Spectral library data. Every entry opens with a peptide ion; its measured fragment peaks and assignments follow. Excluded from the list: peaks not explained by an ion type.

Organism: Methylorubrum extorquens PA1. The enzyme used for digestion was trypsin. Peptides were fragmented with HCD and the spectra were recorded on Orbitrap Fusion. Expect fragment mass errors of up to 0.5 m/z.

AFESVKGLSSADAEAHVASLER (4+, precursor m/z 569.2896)
120.13; 72 "imm. F"
175.14; 24 "y1"
191.11; 100 "a2"
219.10; 33 "b2"
406.16; 16 "y7++"
442.01; 25 "y8++"
504.16; 16 "y4"
541.87; 23 "y10++"
575.33; 52 "y5"
581.20; 24 "y17+++"
599.45; 47 "y11++"
674.19; 33 "y6"
678.69; 37 "y13++"
721.86; 27 "y14++"
811.60; 19 "y7"
Posterior probability: 99%

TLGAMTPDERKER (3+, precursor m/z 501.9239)
175.19; 5 "y1"
187.17; 51 "a2"
215.19; 6 "b2"
272.09; 2 "b3"
294.70; 2 "y4++"
359.12; 9 "y5++"
581.49; 9 "y9++"
617.17; 4 "y10++"
636.55; 8 "y11-H2O++"
645.45; 100 "y11++"
702.01; 6 "y12++"
912.48; 2 "y7-NH3"
Posterior probability: 99%

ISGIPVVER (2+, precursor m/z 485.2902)
173.23; 7 "a2"
175.07; 8 "y1"
182.99; 2 "b2-H2O"
201.09; 14 "b2"
230.06; 5 "a3"
240.03; 22 "b3-H2O"
258.05; 25 "b3"
300.23; 11 "y5++"
343.17; 26 "a4"
371.26; 3 "b4"
403.25; 4 "y3"
468.28; 2 "b5"
502.25; 3 "y4"
582.35; 3 "y5-NH3"
599.30; 100 "y5"
600.30; 13 "y5 isotope"
769.53; 16 "y7"
770.42; 2 "y7 isotope"
856.52; 10 "y8"
857.54; 3 "y8 isotope"
Posterior probability: 99%